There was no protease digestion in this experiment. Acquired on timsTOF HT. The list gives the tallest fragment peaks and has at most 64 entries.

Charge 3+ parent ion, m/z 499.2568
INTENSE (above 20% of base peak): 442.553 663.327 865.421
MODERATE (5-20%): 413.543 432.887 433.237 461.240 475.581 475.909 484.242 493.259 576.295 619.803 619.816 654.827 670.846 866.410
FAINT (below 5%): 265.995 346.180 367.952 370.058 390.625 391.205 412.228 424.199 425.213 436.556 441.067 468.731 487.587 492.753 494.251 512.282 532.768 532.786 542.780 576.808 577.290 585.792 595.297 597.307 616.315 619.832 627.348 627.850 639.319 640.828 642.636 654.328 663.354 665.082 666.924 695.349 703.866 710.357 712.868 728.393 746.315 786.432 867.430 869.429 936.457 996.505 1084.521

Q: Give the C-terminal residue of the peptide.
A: Histidine [H].

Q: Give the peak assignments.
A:
m/z 865.421: y8
m/z 936.457: y9
m/z 468.731: y9^2+
m/z 532.786: y10^2+
m/z 576.295: y11^2+
m/z 619.816: y12^2+
m/z 413.543: y12^3+
m/z 663.327: y13^2+
m/z 442.553: y13^3+
m/z 712.868: y14^2+
m/z 475.581: y14^3+
m/z 728.393: b8
m/z 670.846: b14^2+
m/z 654.328: y13-18^2+
m/z 703.866: y14-18^2+
m/z 493.259: parent-18^3+

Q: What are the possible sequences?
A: AVSSSKAPGPKQDSH (0.99)